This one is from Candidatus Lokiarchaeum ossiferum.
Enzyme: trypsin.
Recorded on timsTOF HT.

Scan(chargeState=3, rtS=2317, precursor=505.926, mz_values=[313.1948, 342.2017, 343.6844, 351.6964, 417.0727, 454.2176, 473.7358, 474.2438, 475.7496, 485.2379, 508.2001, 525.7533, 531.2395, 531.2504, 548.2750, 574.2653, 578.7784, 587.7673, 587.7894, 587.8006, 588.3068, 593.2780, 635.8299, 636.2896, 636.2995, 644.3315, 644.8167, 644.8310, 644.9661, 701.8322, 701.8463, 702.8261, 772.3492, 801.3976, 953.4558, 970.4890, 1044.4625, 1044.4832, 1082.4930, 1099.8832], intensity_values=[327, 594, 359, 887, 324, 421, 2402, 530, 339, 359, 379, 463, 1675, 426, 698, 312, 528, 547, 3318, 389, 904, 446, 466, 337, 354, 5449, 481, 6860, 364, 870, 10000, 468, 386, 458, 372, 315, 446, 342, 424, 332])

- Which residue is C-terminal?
  Arginine (R).

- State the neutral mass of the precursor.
  The expression (m/z − 1.00728) × 3 evaluates to 1514.756 Da.

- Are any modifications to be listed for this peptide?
  No, none.

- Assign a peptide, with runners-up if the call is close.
  IDLIDEDIREER (confidence 0.99)

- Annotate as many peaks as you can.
  b3 (342.2017) | y5(2+) (351.6964) | y7(2+) (473.7358) | y8(2+) (531.2504) | y9-H2O(2+) (578.7784) | y9(2+) (587.7894) | y10-NH3(2+) (635.8299) | y10(2+) (644.3315) | y10(2+) isotope (644.8310) | y11(2+) (701.8463) | y8-NH3 (1044.4625)

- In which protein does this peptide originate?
  GTP-binding protein (NEF87_000693, A0ABY6HLM2), residues 169 to 180.

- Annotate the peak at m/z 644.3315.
  mz=644.3315; ion=y10(2+); description=the last 10 residues (LIDEDIREER), charge 2+

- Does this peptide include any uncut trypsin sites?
  1 in total, after R9.